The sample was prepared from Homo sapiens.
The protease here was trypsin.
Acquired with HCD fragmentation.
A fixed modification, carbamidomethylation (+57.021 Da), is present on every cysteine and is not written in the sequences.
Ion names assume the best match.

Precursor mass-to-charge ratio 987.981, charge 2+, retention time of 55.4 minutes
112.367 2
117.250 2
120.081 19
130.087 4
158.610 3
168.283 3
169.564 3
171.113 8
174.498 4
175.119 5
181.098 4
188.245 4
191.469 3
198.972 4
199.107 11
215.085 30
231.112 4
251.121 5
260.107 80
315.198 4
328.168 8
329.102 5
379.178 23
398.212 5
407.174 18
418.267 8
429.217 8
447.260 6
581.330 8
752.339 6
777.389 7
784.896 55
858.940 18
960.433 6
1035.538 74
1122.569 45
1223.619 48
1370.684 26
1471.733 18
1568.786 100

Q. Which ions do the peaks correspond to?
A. {"120.081": "F immonium", "130.087": "y1-NH3", "171.113": "internal GI", "181.098": "internal PT-H2O", "199.107": "internal PT", "260.107": "b3", "379.178": "a4", "407.174": "b4", "418.267": "y4", "581.330": "y5", "752.339": "b7", "784.896": "y14²⁺", "1035.538": "y9", "1122.569": "y10", "1223.619": "y11", "1370.684": "y12", "1471.733": "y13", "1568.786": "y14"}

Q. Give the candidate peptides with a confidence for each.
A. GAMFPTFTSPEDLYTGIK
Confidence: 0.99

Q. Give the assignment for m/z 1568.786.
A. m/z 1568.786 is assigned as y14, that is, the last 14 residues (PTFTSPEDLYTGIK), charge 1+.